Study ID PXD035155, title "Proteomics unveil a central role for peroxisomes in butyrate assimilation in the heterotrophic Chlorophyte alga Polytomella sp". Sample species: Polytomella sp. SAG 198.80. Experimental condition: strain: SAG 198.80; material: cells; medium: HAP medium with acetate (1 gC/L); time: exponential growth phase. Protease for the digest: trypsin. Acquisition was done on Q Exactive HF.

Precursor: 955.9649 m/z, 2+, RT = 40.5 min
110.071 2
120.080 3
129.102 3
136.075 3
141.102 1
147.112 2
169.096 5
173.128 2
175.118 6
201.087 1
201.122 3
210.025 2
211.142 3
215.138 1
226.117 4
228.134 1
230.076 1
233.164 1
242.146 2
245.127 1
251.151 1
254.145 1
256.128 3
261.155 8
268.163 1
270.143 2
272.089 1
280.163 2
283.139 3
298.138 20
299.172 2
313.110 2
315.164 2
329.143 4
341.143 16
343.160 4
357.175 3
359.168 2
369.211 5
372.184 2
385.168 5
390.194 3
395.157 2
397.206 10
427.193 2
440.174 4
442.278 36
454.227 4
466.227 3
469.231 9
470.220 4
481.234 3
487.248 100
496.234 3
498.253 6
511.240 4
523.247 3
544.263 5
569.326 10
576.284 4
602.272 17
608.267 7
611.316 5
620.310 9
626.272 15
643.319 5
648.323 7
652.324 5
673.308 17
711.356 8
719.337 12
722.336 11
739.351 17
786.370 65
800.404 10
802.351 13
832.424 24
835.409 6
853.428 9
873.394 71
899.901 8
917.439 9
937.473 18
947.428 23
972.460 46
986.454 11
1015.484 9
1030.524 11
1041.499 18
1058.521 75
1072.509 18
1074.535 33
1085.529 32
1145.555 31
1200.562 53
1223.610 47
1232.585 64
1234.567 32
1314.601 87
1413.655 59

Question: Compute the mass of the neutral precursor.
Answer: 1909.915 Da, from (m/z − 1.00728) × 2.

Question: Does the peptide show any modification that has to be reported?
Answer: No, there is none to report.

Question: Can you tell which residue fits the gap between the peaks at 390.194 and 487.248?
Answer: Observed 97.054, residue mass 97.053, matched to proline (P).

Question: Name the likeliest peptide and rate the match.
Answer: LSPAEVNDLVAEADPENK, 99%

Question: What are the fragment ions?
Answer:
- 487.25: y4
- 1314.60: y12
- 873.39: y8
- 1413.66: y13
- 1200.56: y11
- 972.46: y9
- 1085.53: y10
- 298.14: int. PAE
- 673.31: y6
- 602.27: y5
- 341.14: int. PEN
- 626.27: int. PAEVND
- 802.35: y7
- 397.21: int. PAEV
- 469.23: y4-H2O
- 711.36: b7
- 261.16: y2
- 498.25: b5
- 369.21: b4
- 385.17: int. SPAE
- 329.14: int. VND
- 470.22: y4-NH3
- 343.16: int. EVN
- 129.10: y1-H2O
- 390.19: y3
- 256.13: int. SPA
- 201.12: b2
- 173.13: a2
- 372.18: y3-H2O
- 280.16: b3-H2O
- 147.11: y1

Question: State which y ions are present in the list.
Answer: y1, y2, y3, y4, y5, y6, y7, y8, y9, y10, y11, y12 and y13.

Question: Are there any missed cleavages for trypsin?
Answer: No, none.